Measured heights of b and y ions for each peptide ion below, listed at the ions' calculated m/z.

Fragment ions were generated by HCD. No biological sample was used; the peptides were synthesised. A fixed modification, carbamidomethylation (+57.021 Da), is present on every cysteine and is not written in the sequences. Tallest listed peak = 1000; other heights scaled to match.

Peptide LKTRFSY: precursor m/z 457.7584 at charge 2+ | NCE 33
673.3304, 1000 = y5
801.4254, 320 = y6
401.2163, 130 = y6^2
182.0812, 100 = y1
572.2827, 60 = y4
242.1863, 50 = b2
269.1132, 30 = y2
367.2214, 30 = b6^2
499.3351, 20 = b4
733.4355, 20 = b6
646.4035, 10 = b5

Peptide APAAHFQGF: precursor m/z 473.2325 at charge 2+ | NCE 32
437.7140, 1000 = y8^2
166.0863, 980 = y1
777.3679, 760 = y7
223.1077, 740 = y2
169.0972, 510 = b2
874.4206, 340 = y8
635.2936, 260 = y5
595.2987, 230 = b6
448.2303, 220 = b5
706.3307, 220 = y6
723.3573, 170 = b7
780.3787, 160 = b8
240.1343, 150 = b3
351.1663, 110 = y3
498.2347, 100 = y4
390.6930, 40 = b8^2
311.1714, 30 = b4
318.1505, 30 = y5^2
362.1823, 30 = b7^2

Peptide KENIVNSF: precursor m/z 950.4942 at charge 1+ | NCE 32
584.3402, 1000 = b5
485.2718, 690 = b4
372.1878, 370 = b3
698.3832, 320 = b6
258.1448, 240 = b2
785.4152, 160 = b7
367.1612, 80 = y3
253.1183, 60 = y2
466.2296, 50 = y4